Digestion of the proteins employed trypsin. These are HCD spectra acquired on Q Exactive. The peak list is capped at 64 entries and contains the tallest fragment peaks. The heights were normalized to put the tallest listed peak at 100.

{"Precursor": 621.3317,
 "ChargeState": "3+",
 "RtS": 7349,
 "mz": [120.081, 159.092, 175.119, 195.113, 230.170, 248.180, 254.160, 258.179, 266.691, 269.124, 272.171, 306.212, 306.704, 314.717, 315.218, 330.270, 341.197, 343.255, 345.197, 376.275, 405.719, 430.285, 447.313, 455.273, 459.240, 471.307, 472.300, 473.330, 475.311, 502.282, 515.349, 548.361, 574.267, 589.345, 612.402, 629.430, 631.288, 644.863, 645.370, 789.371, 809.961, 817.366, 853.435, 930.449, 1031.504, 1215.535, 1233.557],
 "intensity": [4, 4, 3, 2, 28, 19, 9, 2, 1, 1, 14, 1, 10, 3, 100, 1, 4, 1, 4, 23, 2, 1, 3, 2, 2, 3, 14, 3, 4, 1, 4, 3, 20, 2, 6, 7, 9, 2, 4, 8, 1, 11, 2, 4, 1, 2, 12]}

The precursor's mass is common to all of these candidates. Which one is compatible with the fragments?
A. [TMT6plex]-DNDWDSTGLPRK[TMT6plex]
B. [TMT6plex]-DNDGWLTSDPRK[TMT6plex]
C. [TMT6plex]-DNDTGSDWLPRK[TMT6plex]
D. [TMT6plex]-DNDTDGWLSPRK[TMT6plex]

Result: B, [TMT6plex]-DNDGWLTSDPRK[TMT6plex]. A count of matched b and y ions gives 9 for A, 13 for B, 9 for C and 9 for D.

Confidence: 0.99
Assigned peaks:
y3^2 315.218
tag ion 230.170
y1 376.275
b3 574.267
b9 1233.557
b5 817.366
y3-NH3^2 306.704
internal-PR 254.160
b4 631.288
a5 789.371
y3 629.430
y3-NH3 612.402
b6 930.449
b1 345.197
y2-NH3 515.349
imm(W) 159.092
b2 459.240
y9^2 644.863
y2-NH3^2 258.179
y2^2 266.691
b7 1031.504